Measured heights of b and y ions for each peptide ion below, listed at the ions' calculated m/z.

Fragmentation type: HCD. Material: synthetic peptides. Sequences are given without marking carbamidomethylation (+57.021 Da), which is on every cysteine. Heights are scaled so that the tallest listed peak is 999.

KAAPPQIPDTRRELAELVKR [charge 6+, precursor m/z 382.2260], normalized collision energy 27
175.119 120 y1
201.645 20 y3++
233.145 20 b5++
258.187 70 y4++
271.176 340 b3
297.174 10 b6++
303.214 130 y2
368.229 280 b4
402.282 100 y3
457.612 999 y11+++
465.282 60 b5
495.955 30 y12+++
515.366 30 y4
528.306 509 y13+++
566.000 90 y14+++
593.341 90 b6
608.687 110 y15+++
644.409 10 y5
706.425 20 b7

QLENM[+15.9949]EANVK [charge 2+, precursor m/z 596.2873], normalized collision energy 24
147.113 460 y1
242.150 430 b2
246.181 320 y2
360.224 420 y3
371.193 130 b3
411.195 360 y7++
431.261 420 y4
475.716 280 y8++
532.258 50 y9++
560.304 490 y5
707.339 340 y6
821.382 709 y7
950.425 999 y8
1045.462 40 b9
1063.509 90 y9

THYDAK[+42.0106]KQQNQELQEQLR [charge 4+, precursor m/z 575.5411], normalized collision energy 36
175.119 290 y1
239.114 679 b2
288.203 130 y2
337.185 10 y5++
379.677 10 b6++
402.177 200 b3
416.262 330 y3
419.539 60 b10+++
462.225 70 b11+++
505.239 10 b12+++
507.754 70 b8++
517.204 200 b4
545.304 719 y4
571.783 140 b9++
588.241 180 b5
628.805 150 b10++
673.363 999 y5
692.834 140 b11++
757.355 110 b12++
758.347 390 b6
786.447 460 y6
813.897 20 b13++
886.442 50 b7
915.489 150 y7
1014.500 20 b8
1142.559 20 b9

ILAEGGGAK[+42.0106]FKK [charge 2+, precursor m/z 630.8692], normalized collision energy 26
147.113 250 y1
227.175 539 b2
298.213 170 b3
417.745 130 y8++
427.255 90 b4
482.267 110 y9++
517.785 859 y10++
574.327 589 y11++
720.440 70 y6
777.462 140 y7
834.483 509 y8
963.526 320 y9
1034.563 999 y10
1147.647 30 y11

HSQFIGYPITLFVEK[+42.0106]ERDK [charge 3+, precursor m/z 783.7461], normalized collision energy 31
147.113 270 y1
225.098 250 b2
417.201 100 b7++
465.727 100 b8++
500.225 90 b4
546.788 260 y8++
547.283 120 y4
603.330 90 y9++
653.854 130 y10++
670.331 480 b6
717.389 280 y5
758.922 420 y12++
833.394 999 b7
840.454 100 y13++
846.432 430 y6
945.500 519 y7
1063.070 90 y17++
1092.568 829 y8
1144.579 110 b10
1205.652 330 y9
1306.700 589 y10
1516.837 150 y12

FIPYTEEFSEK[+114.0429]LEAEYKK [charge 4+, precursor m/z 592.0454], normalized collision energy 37
147.113 370 y1
261.160 370 b2
275.208 549 y2
319.679 60 y5++
358.213 80 b3
438.271 629 y3
561.811 200 y8++
567.314 350 y4
626.333 50 y9++
638.351 789 y5
669.849 230 y10++
743.383 170 y11++
751.366 50 b6
767.393 999 y6
807.904 60 y12++
872.425 70 y13++
880.477 919 y7
922.949 120 y14++
1004.481 50 y15++
1122.615 250 y8
1251.658 140 y9
1338.690 220 y10
1485.758 100 y11
1614.801 60 y12

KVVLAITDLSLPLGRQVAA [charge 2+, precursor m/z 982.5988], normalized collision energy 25
228.171 40 b2
327.239 100 b3
440.323 140 b4
511.360 220 b5
544.320 60 y5
601.342 140 y6
624.444 350 b6
725.492 100 b7
788.993 30 b15++
811.478 999 y8
840.519 190 b8
853.022 80 b16++
902.556 689 b17++
924.562 220 y9
938.075 500 b18++
953.603 270 b9
1011.595 310 y10
1040.635 150 b10
1124.679 160 y11
1153.719 260 b11
1239.706 130 y12
1340.753 200 y13
1453.837 80 y14
1524.874 40 y15
1637.958 30 y16

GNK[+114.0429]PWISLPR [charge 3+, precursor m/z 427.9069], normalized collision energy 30
172.072 30 b2
175.119 90 y1
193.132 10 y3++
272.172 180 y2
349.174 10 b5++
385.256 80 y3
414.210 130 b3
434.756 30 y7++
472.288 999 y4
511.262 40 b4
585.372 220 y5
697.342 150 b5
771.451 50 y6
868.504 20 y7